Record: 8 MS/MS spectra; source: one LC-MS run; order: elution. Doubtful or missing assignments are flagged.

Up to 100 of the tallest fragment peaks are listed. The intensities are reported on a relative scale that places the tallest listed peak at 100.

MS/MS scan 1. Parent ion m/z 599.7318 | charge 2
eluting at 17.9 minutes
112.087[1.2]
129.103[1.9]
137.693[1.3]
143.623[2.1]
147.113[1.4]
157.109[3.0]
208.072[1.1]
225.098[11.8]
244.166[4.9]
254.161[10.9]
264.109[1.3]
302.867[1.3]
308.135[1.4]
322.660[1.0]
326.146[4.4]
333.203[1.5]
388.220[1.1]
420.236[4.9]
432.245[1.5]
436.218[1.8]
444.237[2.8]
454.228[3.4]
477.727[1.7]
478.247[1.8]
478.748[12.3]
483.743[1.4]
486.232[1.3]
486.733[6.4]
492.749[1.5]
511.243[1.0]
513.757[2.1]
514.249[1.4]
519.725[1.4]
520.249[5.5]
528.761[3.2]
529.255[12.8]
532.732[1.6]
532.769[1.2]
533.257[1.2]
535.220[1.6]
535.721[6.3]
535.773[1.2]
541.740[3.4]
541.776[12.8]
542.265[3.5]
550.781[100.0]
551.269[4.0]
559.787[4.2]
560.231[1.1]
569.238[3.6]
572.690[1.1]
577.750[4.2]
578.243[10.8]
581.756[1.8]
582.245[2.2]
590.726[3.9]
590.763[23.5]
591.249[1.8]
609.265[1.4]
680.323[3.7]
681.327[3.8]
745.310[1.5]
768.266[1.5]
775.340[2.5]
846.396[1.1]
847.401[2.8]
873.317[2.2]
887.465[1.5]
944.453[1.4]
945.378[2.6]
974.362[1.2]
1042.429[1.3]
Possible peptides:
- SHTPS[+79.9663]PTS[+79.9663]PK, probability 80%
- SHTPS[+79.9663]PT[+79.9663]SPK, probability 10%
- anything else, probability 10%
Organism: Homo sapiens
Annotation (best match): y1-H2O+ at 129.103, y1+ at 147.113, b2+ at 225.098, y2+ at 244.166, b3-H2O+ at 308.135, b3+ at 326.146, precursor-H2O++ at 590.726, y5-H2O+ at 591.249, y5+ at 609.265, y7-H3PO4+ at 775.340, y7+ at 873.317, y8+ at 974.362

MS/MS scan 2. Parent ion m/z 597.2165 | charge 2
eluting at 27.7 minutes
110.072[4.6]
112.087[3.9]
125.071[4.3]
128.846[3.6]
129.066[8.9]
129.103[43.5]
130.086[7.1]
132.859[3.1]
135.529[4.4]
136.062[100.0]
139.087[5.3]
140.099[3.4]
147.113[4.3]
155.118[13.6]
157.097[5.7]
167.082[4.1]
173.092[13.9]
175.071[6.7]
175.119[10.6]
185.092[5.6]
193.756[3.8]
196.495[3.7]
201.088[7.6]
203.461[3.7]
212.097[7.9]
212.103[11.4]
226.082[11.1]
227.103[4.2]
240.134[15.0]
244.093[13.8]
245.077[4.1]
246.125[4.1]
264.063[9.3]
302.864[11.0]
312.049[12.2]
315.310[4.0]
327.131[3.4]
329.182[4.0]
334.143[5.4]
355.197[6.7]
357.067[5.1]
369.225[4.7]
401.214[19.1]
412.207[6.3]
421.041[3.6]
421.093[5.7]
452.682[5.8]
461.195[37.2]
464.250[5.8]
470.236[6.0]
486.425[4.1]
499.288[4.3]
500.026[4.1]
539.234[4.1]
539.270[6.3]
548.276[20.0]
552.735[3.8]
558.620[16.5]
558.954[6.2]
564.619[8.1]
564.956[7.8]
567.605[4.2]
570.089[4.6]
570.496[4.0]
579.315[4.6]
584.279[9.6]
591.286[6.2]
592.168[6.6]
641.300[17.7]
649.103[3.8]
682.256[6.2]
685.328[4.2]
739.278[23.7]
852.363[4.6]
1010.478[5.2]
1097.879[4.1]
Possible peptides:
- SSS[+79.9663]LGNS[+79.9663]PER, probability 95%
Modified residues: phosphorylation on S3 and phosphorylation on S7; Matched intensity: 23%; Backbone bonds with an ion: 6 of 9; Organism: Homo sapiens; Residues whose order the peaks leave open: N6-S7, P8-E9
Annotation: imm R-NH3 at 112.087, b2+ at 175.071, y1+ at 175.119, b3-H3PO4+ at 244.093, y3+ at 401.214, y8-H3PO4++ at 461.195, y4-H3PO4+ at 470.236, y5-H3PO4+ at 584.279, y6-H3PO4+ at 641.300, y5+ at 682.256, y6+ at 739.278, y7+ at 852.363

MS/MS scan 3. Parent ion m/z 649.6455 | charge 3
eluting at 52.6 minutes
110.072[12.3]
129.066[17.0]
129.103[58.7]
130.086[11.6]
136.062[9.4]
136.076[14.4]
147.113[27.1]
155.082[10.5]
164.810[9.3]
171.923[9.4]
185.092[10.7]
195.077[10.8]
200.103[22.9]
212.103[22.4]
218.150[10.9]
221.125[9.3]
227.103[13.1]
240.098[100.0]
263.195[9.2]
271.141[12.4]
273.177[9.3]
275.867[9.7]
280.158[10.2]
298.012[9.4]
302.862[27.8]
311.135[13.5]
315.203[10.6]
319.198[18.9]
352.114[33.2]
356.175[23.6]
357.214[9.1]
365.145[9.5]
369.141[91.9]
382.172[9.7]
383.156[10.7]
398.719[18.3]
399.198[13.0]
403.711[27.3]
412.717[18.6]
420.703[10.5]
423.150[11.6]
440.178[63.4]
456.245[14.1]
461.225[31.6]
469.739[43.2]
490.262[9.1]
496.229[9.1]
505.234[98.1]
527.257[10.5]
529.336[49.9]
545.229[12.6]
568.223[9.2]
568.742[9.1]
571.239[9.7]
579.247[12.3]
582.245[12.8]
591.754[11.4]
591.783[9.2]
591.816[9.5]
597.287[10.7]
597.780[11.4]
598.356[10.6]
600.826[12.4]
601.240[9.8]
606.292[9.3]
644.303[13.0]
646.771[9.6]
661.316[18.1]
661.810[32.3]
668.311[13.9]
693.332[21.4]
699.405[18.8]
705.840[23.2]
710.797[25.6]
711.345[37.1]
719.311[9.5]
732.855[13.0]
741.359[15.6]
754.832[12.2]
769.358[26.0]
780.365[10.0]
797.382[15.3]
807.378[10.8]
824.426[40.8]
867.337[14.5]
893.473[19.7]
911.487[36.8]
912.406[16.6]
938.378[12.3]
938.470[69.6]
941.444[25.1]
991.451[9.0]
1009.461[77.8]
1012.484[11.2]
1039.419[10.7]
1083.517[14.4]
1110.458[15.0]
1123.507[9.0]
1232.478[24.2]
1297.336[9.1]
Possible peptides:
- KSHSSPSLNPDTS[+79.9663]PITAK, probability 95%
Modified residues: phosphorylation on S13; Matched intensity: 43%; Backbone bonds with an ion: 10 of 17; Organism: Homo sapiens; Residues whose order the peaks leave open: K1-S5, P6-S7, T12-S13, P14-I15
Annotation: imm H at 110.072, y1-H2O+ at 129.103, y1-NH3+ at 130.086, y1+ at 147.113, SP internal at 185.092, b4-NH3++ at 212.103, y2+ at 218.150, y3+ at 319.198, b7++ at 356.175, y7++ at 399.198, b8-H2O++ at 403.711, b8++ at 412.717, y9-H3PO4++ at 456.245, b9-NH3++ at 461.225, b9++ at 469.739, y9-H2O++ at 496.229, y9++ at 505.234, b5+ at 527.257, y5+ at 529.336, y6-H3PO4+ at 598.356, b7-H2O+ at 693.332, y7-H3PO4+ at 699.405, b7+ at 711.345, y7+ at 797.382, b8+ at 824.426, y9-H3PO4+ at 911.487, y8+ at 912.406, b9+ at 938.470, y9-H2O+ at 991.451, y9+ at 1009.461, y10+ at 1123.507

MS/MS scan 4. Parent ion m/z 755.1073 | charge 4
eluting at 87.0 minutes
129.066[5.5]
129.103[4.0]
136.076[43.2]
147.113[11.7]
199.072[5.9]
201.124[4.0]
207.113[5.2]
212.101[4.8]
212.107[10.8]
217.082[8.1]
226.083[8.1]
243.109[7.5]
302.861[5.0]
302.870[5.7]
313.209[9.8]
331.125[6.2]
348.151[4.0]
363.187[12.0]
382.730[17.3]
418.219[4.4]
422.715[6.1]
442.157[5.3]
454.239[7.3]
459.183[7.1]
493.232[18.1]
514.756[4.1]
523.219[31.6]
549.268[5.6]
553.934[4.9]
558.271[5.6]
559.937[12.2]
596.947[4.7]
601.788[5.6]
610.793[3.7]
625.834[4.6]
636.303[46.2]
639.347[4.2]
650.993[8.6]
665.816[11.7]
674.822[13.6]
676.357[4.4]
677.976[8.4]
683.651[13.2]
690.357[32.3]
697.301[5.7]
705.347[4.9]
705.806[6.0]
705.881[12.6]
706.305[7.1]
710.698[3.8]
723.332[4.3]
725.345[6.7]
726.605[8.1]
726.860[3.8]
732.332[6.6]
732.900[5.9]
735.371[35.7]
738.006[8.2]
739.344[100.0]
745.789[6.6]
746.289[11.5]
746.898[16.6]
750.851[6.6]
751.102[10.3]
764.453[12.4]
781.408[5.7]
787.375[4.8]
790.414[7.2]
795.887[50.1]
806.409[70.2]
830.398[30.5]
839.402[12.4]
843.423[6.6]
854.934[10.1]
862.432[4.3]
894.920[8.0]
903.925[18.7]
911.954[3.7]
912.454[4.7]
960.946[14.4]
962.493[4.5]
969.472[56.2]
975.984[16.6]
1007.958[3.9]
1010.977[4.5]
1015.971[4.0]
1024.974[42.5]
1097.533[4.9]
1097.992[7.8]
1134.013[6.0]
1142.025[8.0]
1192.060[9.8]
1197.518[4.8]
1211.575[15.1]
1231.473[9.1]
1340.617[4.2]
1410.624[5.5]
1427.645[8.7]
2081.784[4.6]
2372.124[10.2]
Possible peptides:
- RRPVSVS[+79.9663]PSSSQEISENQYAVIC[+57.0215]SEK, probability 75%
- RRPVS[+79.9663]VSPSSSQEISENQYAVIC[+57.0215]SEK, probability 25%
Organism: Homo sapiens
Annotation (best match): y1-H2O+ at 129.103, imm Y at 136.076, y1+ at 147.113, SE-H2O internal at 199.072, IS internal at 201.124, SE internal at 217.082, NQ internal at 243.109, b2+ at 313.209, SEN internal at 331.125, y3+ at 363.187, b7-H3PO4++ at 382.730, b7-H2O++ at 422.715, SENQ internal at 459.183, b13+++ at 493.232, b9-H2O++ at 514.756, y4+ at 523.219, y9++ at 549.268, b10-H2O++ at 558.271, b15+++ at 559.937, b11-H2O++ at 601.788, b11++ at 610.793, b12-H3PO4++ at 625.834, y5+ at 636.303, b12-H2O++ at 665.816, b12++ at 674.822, b18+++ at 683.651, b13-H3PO4++ at 690.357, y6+ at 735.371, b19+++ at 738.006, b13++ at 739.344, b14-H3PO4++ at 746.898, precursor-NH3++++ at 750.851, precursor-NH3++++ 13C at 751.102, b7-H3PO4+ at 764.453, b14-NH3++ at 787.375, b15-H3PO4++ at 790.414, b14++ at 795.887, y7+ at 806.409, b15-H2O++ at 830.398, b15++ at 839.402, b16-H3PO4++ at 854.934, b7+ at 862.432, b16-H2O++ at 894.920, b16++ at 903.925, b17-H3PO4++ at 911.954, b17-H3PO4++ 13C at 912.454, b17++ at 960.946, y8+ at 969.472, b18-H3PO4++ at 975.984, b18-H2O++ at 1015.971, b18++ at 1024.974, y9+ at 1097.533, b19-NH3++ at 1097.992, b20++ at 1142.025, y10+ at 1211.575, y11+ at 1340.617, y12-NH3+ at 1410.624, y12+ at 1427.645

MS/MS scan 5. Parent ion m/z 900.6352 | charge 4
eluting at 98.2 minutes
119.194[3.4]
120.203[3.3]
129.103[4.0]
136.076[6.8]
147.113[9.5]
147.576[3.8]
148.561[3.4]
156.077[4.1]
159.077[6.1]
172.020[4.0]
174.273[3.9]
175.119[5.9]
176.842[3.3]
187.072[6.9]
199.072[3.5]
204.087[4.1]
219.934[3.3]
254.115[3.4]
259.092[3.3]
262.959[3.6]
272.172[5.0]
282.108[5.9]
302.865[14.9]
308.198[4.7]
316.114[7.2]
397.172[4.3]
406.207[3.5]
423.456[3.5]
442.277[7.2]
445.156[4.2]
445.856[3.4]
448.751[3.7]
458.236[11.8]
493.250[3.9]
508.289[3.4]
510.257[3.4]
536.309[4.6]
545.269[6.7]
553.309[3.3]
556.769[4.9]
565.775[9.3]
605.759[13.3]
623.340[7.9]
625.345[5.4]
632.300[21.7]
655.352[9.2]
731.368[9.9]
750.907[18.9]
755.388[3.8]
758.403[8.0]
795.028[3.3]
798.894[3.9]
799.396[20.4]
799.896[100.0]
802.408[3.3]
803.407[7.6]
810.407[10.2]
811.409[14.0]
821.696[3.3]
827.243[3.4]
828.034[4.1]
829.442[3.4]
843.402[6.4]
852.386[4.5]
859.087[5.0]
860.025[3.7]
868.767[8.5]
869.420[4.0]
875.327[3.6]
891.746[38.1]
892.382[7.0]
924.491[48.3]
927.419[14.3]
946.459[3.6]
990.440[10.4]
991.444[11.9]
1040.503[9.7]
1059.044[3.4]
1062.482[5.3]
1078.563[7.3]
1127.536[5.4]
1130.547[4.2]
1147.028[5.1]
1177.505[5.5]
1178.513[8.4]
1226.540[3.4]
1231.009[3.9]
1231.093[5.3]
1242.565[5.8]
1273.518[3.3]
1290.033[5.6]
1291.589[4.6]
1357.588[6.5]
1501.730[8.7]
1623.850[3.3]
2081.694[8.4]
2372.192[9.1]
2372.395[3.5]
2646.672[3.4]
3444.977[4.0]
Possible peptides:
- SAGRPDAVGLPGPGGS[+79.9663]EDT[+79.9663]ASDVSEPSGSAVSSPGER, probability 20%
- SAGRPDAVGLPGPGGSEDTAS[+79.9663]DVS[+79.9663]EPSGSAVSSPGER, probability 15%
- SAGRPDAVGLPGPGGS[+79.9663]EDTASDVS[+79.9663]EPSGSAVSSPGER, probability 10%
- SAGRPDAVGLPGPGGS[+79.9663]EDTAS[+79.9663]DVSEPSGSAVSSPGER, probability 10%
- anything else, probability 45%
Annotation (best match): b2+ at 159.077, y1+ at 175.119, b9++ at 406.207, y4+ at 458.236, y5+ at 545.269, y12-H2O++ at 556.769, y12++ at 565.775, y6+ at 632.300, y7+ at 731.368, y8+ at 802.408, b9+ at 811.409, b19-H3PO4++ at 892.382, b10+ at 924.491, y10+ at 946.459, b12+ at 1078.563, y12+ at 1130.547, y13-NH3+ at 1242.565

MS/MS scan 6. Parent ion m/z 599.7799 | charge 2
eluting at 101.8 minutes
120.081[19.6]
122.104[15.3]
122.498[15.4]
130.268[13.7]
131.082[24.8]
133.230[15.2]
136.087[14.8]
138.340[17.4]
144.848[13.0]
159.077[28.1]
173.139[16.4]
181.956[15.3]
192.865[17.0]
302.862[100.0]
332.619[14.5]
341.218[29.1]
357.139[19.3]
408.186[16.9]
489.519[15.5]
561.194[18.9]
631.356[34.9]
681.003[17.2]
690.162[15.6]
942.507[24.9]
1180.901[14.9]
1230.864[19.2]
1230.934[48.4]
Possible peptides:
- SADT[+79.9663]LWGIQK, probability 85%
- anything else, probability 15%
Modified residues: phosphorylation on T4; Matched intensity: 21%; Backbone bonds with an ion: 2 of 9; Organism: Homo sapiens; Residues whose order the peaks leave open: S1-A2, D3-L5, W6-K10
Annotation: a2+ at 131.082, b2+ at 159.077, b4-H3PO4+ at 357.139, y5+ at 631.356, y8-H3PO4+ at 942.507

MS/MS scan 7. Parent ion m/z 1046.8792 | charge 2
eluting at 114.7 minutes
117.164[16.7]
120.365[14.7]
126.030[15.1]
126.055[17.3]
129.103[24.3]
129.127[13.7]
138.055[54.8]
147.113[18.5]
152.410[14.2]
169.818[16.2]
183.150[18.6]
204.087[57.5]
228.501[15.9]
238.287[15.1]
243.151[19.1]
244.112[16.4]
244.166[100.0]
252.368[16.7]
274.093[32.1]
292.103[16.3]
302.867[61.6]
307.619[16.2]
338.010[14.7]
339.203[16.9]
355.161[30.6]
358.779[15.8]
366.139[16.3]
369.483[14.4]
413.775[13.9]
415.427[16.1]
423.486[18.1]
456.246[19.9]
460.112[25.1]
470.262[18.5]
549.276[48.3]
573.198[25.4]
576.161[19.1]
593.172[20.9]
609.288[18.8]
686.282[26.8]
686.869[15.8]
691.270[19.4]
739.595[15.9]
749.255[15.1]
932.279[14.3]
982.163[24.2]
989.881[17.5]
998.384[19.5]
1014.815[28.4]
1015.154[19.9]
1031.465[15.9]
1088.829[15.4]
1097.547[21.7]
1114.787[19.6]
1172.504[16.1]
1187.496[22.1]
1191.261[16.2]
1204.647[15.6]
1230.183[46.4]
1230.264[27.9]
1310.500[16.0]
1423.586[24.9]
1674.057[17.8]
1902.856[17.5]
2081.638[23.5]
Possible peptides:
- S[+79.9663]C[+57.0215]DDLLNDDC[+57.0215]DSFPDPK, probability 85%
- SC[+57.0215]DDLLNDDC[+57.0215]DS[+79.9663]FPDPK, probability 5%
Modified residues: phosphorylation on S1, carbamidomethylation on C2 and carbamidomethylation on C10; Matched intensity: 16%; Backbone bonds with an ion: 3 of 16; Organism: Homo sapiens; Residues whose order the peaks leave open: S1-F13, P14-D15
Annotation (best match): y1-H2O+ at 129.103, y1+ at 147.113, y2+ at 244.166, y4+ at 456.246, b4-H3PO4+ at 460.112, b5-H3PO4+ at 573.198, b6-H3PO4+ at 686.282

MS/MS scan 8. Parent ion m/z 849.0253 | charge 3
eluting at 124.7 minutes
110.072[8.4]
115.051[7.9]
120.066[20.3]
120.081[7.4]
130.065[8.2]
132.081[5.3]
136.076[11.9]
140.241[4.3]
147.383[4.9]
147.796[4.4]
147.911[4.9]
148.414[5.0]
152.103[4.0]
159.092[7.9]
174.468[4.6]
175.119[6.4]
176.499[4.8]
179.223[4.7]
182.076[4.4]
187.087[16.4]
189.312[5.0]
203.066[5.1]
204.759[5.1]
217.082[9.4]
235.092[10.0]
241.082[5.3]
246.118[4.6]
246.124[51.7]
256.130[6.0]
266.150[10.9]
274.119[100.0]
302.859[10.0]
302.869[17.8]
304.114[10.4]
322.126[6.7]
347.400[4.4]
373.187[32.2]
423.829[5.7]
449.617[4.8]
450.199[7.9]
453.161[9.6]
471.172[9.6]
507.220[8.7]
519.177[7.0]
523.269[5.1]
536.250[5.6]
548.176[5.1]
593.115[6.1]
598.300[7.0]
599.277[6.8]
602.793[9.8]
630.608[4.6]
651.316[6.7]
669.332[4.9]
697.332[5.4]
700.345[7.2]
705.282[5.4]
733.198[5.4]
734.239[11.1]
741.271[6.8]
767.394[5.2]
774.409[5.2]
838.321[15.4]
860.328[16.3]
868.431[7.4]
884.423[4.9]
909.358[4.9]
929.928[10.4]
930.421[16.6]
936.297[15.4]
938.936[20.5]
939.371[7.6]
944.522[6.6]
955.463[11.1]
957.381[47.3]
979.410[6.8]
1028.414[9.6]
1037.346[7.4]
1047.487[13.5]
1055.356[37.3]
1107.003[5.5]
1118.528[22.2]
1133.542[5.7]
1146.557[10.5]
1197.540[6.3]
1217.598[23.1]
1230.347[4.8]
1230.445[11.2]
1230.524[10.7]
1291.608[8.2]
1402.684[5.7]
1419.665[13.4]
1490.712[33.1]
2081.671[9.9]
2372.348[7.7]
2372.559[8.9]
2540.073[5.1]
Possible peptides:
- SWVYSPLHYSAQAPPAS[+79.9663]DGESDT, probability 98%
Modified residues: phosphorylation on S17; Matched intensity: 47%; Backbone bonds with an ion: 10 of 22; Organism: Homo sapiens; Residues whose order the peaks leave open: S1-W2, S5-Y9, S10-A11, P14-E20
Annotation: imm H at 110.072, y1+ at 120.066, imm Y at 136.076, imm W at 159.092, SD internal at 203.066, y2-H2O+ at 217.082, y2+ at 235.092, a2+ at 246.124, APP internal at 266.150, b2+ at 274.119, y3-H2O+ at 304.114, y3+ at 322.126, b3+ at 373.187, YSAQ internal at 450.199, b4+ at 536.250, PPAS[+79.9663]D internal at 548.176, PLHYS internal at 598.300, PLHYSA internal at 669.332, y9-H3PO4+ at 860.328, y10-H3PO4+ at 957.381, y11-H3PO4+ at 1028.414, y10-H2O+ at 1037.346, y10+ at 1055.356, b21-H3PO4++ at 1107.003, b9+ at 1133.542, b11+ at 1291.608, b12+ at 1419.665, b13+ at 1490.712

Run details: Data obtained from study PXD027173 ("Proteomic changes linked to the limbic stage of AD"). organism=Homo sapiens. Conditions of this sample: material: brain tissue, entorhinal cortex; clinical group: Alzheimer's disease (Braak stage III-IV); extract: Fe(III)-IMAC phosphopeptide enrichment. Protein cleavage by trypsin. Tandem mass spectra were obtained on Q Exactive HF by means of HCD fragmentation.